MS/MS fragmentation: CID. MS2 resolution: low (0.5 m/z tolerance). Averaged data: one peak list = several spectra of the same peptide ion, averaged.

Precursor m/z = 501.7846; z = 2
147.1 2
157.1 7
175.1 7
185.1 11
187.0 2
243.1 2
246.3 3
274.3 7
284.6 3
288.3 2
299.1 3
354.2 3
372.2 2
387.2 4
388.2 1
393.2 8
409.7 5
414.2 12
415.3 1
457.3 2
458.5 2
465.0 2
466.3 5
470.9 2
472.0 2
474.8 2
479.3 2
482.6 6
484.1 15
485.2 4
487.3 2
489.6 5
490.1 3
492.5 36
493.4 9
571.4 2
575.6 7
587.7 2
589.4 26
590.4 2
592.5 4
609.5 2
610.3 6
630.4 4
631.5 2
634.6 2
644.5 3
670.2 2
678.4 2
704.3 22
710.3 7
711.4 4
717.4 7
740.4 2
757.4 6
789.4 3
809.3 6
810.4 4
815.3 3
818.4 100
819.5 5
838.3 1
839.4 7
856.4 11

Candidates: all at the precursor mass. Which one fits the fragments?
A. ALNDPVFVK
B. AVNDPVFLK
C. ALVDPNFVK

Option A: ALNDPVFVK.

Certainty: almost certain, 99%
Fragment annotation: y1 at 147.1, y2 at 246.3, y3 at 393.2, y5 at 589.4, y6 at 704.3, y7 at 818.4, y7 2+ at 409.7, b2 at 185.1, b3 at 299.1, b4 at 414.2, b6 at 610.3, b7 at 757.4, b8 at 856.4, b7-NH3 at 740.4, b8-NH3 at 839.4, a2 at 157.1, b4 isotope at 415.3, y5 isotope at 590.4, y7 isotope at 819.5